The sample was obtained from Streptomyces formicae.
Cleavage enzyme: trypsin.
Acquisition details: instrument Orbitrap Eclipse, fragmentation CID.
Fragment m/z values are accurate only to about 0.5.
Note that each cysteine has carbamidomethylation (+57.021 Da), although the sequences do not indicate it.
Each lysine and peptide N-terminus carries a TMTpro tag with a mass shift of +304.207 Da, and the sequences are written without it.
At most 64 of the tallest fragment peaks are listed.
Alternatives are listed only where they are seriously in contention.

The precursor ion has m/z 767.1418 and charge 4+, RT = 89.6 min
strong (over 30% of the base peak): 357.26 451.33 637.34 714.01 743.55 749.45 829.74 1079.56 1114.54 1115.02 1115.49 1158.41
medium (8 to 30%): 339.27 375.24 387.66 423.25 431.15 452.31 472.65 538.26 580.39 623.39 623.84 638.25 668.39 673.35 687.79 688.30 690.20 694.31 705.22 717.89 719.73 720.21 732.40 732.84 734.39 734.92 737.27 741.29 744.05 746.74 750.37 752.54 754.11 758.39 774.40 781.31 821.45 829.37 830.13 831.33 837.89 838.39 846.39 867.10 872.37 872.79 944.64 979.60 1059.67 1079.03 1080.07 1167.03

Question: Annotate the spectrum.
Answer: 451.33 y1 +K; 580.39 y2 +E; 637.34 y3 +G; 838.39 y5 +SN; 846.39 y13++; 741.29 y17+++; 774.40 b5; 944.64 b7 +AV; 1059.67 b8 +D; 1079.03 b17++; 1115.02 b18++ +A; 1158.41 b19++ +S; 734.39 y4-NH3; 821.45 y5-NH3; 452.31 y1 iso1; 638.25 y3 iso1

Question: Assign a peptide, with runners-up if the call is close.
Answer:
1. AGDLLAVDWEWTGEHTAASNGEK 0.99

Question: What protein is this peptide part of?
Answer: Hydrolase (KY5_5603, A0A291QG01), residues 78 to 100.